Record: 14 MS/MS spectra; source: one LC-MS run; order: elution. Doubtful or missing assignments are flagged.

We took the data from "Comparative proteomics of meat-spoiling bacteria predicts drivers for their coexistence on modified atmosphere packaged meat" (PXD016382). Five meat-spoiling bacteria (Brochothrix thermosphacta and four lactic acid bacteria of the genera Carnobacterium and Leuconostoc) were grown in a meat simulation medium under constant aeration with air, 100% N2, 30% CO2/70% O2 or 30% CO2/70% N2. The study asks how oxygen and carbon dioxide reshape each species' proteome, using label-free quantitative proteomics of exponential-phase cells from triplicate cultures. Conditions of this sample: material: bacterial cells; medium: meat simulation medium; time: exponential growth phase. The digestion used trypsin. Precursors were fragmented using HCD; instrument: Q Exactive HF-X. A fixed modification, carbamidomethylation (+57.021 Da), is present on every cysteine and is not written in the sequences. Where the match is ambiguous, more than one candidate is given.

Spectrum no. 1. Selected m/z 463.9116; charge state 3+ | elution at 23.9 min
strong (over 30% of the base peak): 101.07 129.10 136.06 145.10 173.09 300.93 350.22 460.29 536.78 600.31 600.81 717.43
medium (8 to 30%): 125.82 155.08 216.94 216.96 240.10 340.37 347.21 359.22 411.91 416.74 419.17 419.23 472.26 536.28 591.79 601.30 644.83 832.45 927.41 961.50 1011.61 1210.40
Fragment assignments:
| m/z | ion |
|---|---|
| 347.21 | y3 |
| 460.29 | y4 |
| 717.43 | y6 |
| 359.22 | y6 2+ |
| 832.45 | y7 |
| 416.74 | y7 2+ |
| 961.50 | y8 |
| 644.83 | y11 2+ |
| 173.09 | b2 |
| 350.22 | y6-H2O 2+ |
| 472.26 | y8-H2O 2+ |
| 536.28 | y9-H2O 2+ |
| 536.78 | y9-NH3 2+ |
| 600.31 | y10-H2O 2+ |
| 600.81 | y10-NH3 2+ |
| 155.08 | b2-H2O |
| 145.10 | a2 |
| 101.07 | immonium Q |
Peptide call: TAQQEN(deam)EKLTAR
Certainty: confident
Mods: deamidation on N6 | Elemental formula: C56H96N18O23 | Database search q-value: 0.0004 | From protein: Alanine--tRNA ligase (alaS, A0A1D2KAI1)

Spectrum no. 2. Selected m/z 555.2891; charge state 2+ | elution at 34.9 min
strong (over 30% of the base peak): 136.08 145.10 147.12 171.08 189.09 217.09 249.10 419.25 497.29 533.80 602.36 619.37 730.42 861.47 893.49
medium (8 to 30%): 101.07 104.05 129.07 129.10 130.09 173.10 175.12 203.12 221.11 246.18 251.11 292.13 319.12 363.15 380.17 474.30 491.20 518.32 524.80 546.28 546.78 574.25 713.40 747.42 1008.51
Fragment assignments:
| m/z | ion |
|---|---|
| 147.12 | y1 |
| 246.18 | y2 |
| 474.30 | y4 |
| 602.36 | y5 |
| 730.42 | y6 |
| 893.49 | y7 |
| 1008.51 | y8 |
| 217.09 | b2 |
| 129.10 | y1-H2O |
| 130.09 | y1-NH3 |
| 713.40 | y6-NH3 |
| 189.09 | a2 |
| 546.28 | parent-H2O 2+ |
| 101.07 | immonium Q |
| 136.08 | immonium Y |
Peptide call: TDYQQDIVK
Certainty: fairly confident
Mods: none | Elemental formula: C48H76N12O18

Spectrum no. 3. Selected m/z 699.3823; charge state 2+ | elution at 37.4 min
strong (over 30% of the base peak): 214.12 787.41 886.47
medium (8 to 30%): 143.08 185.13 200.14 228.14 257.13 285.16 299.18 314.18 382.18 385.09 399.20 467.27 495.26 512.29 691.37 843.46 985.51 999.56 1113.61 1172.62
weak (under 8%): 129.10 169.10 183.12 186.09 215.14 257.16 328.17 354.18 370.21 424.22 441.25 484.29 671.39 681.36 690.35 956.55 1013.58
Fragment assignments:
| m/z | ion |
|---|---|
| 690.35 | y7 |
| 787.41 | y8 |
| 886.47 | y9 |
| 999.56 | y10 |
| 1113.61 | y11 |
| 143.08 | b2 |
| 214.12 | b3 |
| 285.16 | b4 |
| 399.20 | b5 |
| 512.29 | b6 |
| 129.10 | y1-H2O |
| 200.14 | y2-H2O |
| 382.18 | b5-NH3 |
| 495.26 | b6-NH3 |
| 257.16 | a4 |
| 484.29 | a6 |
| 186.09 | int(AN) |
| 228.14 | int(NI) |
| 257.13 | int(AAN) |
| 299.18 | int(ANI) |
| 328.17 | int(AAAN) |
Peptide call: AAAANIVPNT(fo)TGAAK
Certainty: tentative
Other candidates: AAAANIVPNTT(fo)GAAK (tentative)

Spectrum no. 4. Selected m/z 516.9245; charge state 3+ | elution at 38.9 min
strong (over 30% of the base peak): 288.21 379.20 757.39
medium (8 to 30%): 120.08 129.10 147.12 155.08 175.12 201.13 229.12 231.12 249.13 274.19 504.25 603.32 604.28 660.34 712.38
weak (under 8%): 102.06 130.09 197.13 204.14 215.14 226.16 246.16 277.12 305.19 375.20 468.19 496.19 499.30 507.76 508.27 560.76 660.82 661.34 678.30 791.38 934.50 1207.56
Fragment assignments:
| m/z | ion |
|---|---|
| 147.12 | y1 |
| 204.14 | y2 |
| 305.19 | y3 |
| 712.38 | y6 |
| 560.76 | y10 2+ |
| 1207.56 | y11 |
| 604.28 | y11 2+ |
| 660.82 | y12 2+ |
| 229.12 | b2 |
| 129.10 | y1-H2O |
| 130.09 | y1-NH3 |
| 201.13 | a2 |
| 102.06 | immonium E |
| 120.08 | immonium F |
Peptide call: VEISSD(-h2o)SHPFYTGK
Certainty: doubtful
Other candidates: VEISS(-h2o)DSHPFYTGK (doubtful); VEISSDS(-h2o)HPFYTGK (doubtful)
From protein: Large ribosomal subunit protein bL31B (rpmE2, A0A1D2LJ72)

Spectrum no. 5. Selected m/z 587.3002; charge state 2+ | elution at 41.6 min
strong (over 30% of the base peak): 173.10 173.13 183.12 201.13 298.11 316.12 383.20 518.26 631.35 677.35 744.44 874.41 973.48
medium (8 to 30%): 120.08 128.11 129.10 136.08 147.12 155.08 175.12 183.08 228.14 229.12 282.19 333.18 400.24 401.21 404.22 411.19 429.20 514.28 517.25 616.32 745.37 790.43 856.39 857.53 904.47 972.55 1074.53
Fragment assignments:
| m/z | ion |
|---|---|
| 147.12 | y1 |
| 517.25 | y5 |
| 616.32 | y6 |
| 745.37 | y7 |
| 874.41 | y8 |
| 973.48 | y9 |
| 1074.53 | y10 |
| 201.13 | b2 |
| 129.10 | y1-H2O |
| 856.39 | y8-H2O |
| 183.12 | b2-H2O |
| 282.19 | b3-H2O |
| 173.13 | a2 |
Peptide call: VTVEEVN(-nh3)AAMK
Certainty: leaning

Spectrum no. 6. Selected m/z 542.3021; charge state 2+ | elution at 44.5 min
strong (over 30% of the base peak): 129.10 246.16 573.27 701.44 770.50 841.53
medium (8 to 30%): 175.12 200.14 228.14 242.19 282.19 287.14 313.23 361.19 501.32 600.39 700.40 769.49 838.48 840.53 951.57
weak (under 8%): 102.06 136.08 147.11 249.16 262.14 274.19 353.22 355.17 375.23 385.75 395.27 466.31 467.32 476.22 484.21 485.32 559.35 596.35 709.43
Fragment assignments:
| m/z | ion |
|---|---|
| 175.12 | y1 |
| 274.19 | y2 |
| 501.32 | y4 |
| 600.39 | y5 |
| 701.44 | y6 |
| 484.21 | b5 |
Peptide call: D(-h2o)GDITVNIVR
Certainty: tentative
Other candidates: DGD(-h2o)ITVNIVR (tentative)
From protein: Large ribosomal subunit assembly factor BipA (typA, A0A1D2L7H3)

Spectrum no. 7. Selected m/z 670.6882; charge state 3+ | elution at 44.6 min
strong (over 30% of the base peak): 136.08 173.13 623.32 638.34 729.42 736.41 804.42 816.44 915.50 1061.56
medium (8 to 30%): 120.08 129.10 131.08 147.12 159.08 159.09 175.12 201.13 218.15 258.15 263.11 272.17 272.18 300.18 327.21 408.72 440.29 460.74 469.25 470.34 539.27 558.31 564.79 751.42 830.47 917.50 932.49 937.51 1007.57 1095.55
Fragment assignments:
| m/z | ion |
|---|---|
| 147.12 | y1 |
| 218.15 | y2 |
| 804.42 | y8 |
| 932.49 | y9 |
| 1095.55 | y10 |
| 816.44 | b7 |
| 408.72 | b7 2+ |
| 129.10 | y1-H2O |
| 201.13 | y2-NH3 |
| 539.27 | y10-H2O 2+ |
| 1061.56 | b9-NH3 |
| 136.08 | immonium Y |
Peptide call: KALM(ox)INEVYQN(deam)GTALEAK
Certainty: tentative

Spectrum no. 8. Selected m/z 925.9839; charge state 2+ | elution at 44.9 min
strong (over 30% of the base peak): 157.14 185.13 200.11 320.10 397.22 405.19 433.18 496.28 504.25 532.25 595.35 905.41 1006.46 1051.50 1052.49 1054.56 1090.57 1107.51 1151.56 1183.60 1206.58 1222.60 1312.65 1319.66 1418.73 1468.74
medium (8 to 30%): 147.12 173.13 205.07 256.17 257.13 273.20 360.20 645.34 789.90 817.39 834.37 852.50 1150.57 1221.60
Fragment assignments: no assignments
Peptide call: unassigned

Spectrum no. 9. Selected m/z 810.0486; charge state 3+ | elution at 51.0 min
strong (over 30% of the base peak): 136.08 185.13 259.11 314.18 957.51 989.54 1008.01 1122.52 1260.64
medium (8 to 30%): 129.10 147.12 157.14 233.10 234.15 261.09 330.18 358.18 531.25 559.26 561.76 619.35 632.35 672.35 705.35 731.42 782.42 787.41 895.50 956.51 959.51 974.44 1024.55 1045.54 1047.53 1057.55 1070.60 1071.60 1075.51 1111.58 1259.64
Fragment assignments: no assignments
Peptide call: none found

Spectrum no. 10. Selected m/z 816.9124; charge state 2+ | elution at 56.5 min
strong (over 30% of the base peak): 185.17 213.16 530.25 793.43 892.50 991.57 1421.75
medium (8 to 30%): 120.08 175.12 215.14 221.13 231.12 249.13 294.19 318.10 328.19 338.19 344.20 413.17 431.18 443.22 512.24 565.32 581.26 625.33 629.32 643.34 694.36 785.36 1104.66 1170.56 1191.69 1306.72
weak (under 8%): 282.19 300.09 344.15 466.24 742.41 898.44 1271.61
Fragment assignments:
| m/z | ion |
|---|---|
| 294.19 | y2 |
| 466.24 | y4 |
| 581.26 | y5 |
| 785.36 | y7 |
| 898.44 | y8 |
| 1170.56 | y11 |
| 1271.61 | y12 |
| 249.13 | b2 |
| 231.12 | b2-H2O |
| 344.20 | b3-H2O |
| 221.13 | a2 |
| 120.08 | immonium F |
Peptide call: FTLTGSQLGFN(deam)GDFK
Certainty: fairly confident
Mods: deamidation on N11 | Elemental formula: C75H109N17O24 | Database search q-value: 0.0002

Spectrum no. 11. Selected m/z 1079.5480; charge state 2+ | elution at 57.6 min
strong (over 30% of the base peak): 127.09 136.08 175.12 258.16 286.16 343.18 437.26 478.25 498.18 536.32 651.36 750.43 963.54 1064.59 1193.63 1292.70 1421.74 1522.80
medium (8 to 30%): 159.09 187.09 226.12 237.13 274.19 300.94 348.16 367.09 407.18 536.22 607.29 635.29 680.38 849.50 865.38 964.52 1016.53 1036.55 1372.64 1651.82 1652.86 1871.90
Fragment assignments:
| m/z | ion |
|---|---|
| 175.12 | y1 |
| 274.19 | y2 |
| 437.26 | y3 |
| 536.32 | y4 |
| 651.36 | y5 |
| 750.43 | y6 |
| 849.50 | y7 |
| 963.54 | y8 |
| 1064.59 | y9 |
| 1193.63 | y10 |
| 1292.70 | y11 |
| 1421.74 | y12 |
| 1522.80 | y13 |
| 1651.82 | y14 |
| 1871.90 | y16 |
| 286.16 | b2 |
| 343.18 | b3 |
| 635.29 | b5 |
| 865.38 | b7 |
| 258.16 | a2 |
| 607.29 | a5 |
| 407.18 | int(WGY) |
| 536.22 | int(WGYE) |
| 136.08 | immonium Y |
| 159.09 | immonium W |
Peptide call: VWGYETEVETNVVDVYVR via the M+1 peak
Certainty: confident
Mods: none | Elemental formula: C98H145N23O32 | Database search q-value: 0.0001 | From protein: DNA-binding response regulator (ykoG, A0A1D2KQA7)

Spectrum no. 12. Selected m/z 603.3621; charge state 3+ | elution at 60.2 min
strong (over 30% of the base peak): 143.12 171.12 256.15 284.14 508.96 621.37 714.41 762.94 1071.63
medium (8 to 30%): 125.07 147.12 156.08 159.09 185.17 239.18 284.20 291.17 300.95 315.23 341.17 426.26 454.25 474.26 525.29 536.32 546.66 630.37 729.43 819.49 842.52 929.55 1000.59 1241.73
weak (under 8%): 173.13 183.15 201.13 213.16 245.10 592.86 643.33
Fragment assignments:
| m/z | ion |
|---|---|
| 147.12 | y1 |
| 474.26 | y4 |
| 630.37 | y5 |
| 729.43 | y6 |
| 842.52 | y7 |
| 929.55 | y8 |
| 1000.59 | y9 |
| 1071.63 | y10 |
| 536.32 | y10 2+ |
| 592.86 | y11 2+ |
| 1241.73 | y12 |
| 621.37 | y12 2+ |
| 714.41 | y13 2+ |
| 762.94 | y14 2+ |
| 508.96 | y14 3+ |
| 819.49 | y15 2+ |
| 546.66 | y15 3+ |
| 171.12 | b2 |
| 284.20 | b3 |
| 143.12 | a2 |
| 173.13 | int(SL-CO) |
| 185.17 | int(LV-CO) |
| 201.13 | int(SL) |
| 213.16 | int(LV) |
| 256.15 | int(PW-CO) |
| 284.14 | int(PW) |
| 341.17 | int(PWG) |
| 454.25 | int(LPWG) |
| 525.29 | int(PWGIA) |
| 159.09 | immonium W |
Peptide call: VALPWGIAASLVRPTEK
Certainty: confident
Mods: none | Elemental formula: C84H138N22O22 | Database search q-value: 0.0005

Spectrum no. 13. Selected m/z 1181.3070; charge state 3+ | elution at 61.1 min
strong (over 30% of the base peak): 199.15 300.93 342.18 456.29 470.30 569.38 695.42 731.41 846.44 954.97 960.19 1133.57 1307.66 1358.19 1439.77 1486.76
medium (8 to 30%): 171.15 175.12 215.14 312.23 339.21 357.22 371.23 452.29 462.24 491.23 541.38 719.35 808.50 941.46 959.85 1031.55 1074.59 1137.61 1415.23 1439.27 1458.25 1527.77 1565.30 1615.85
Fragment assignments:
| m/z | ion |
|---|---|
| 175.12 | y1 |
| 731.41 | y7 |
| 846.44 | y8 |
| 1031.55 | y10 |
| 1307.66 | y25 2+ |
| 1358.19 | y26 2+ |
| 1458.25 | y28 2+ |
| 1486.76 | y29 2+ |
| 199.15 | b2 |
| 312.23 | b3 |
| 470.30 | b5 |
| 569.38 | b6 |
| 1527.77 | y30-NH3 2+ |
| 452.29 | b5-H2O |
| 695.42 | b8-H2O |
| 808.50 | b9-H2O |
| 171.15 | a2 |
| 541.38 | a6 |
| 215.14 | int(IT) |
| 357.22 | int(VGSI) |
| 371.23 | int(VITG) |
Peptide call: VVITGVGSITPLGNTAEESWENALAGKN(deam)GVGELTR via the M+1 peak
Certainty: fairly confident
Mods: deamidation on N28 | Elemental formula: C153H250N42O54 | From protein: 3-oxoacyl-[acyl-carrier-protein] synthase 2 (fabF, A0A1D2KUI8)

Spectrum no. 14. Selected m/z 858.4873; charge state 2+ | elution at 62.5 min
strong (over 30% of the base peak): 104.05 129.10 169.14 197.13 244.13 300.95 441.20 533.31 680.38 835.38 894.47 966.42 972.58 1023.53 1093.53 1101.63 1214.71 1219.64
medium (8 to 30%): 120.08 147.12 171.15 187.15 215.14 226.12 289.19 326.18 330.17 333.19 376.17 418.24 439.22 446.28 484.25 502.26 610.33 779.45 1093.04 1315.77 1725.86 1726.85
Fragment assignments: no assignments
Peptide call: unknown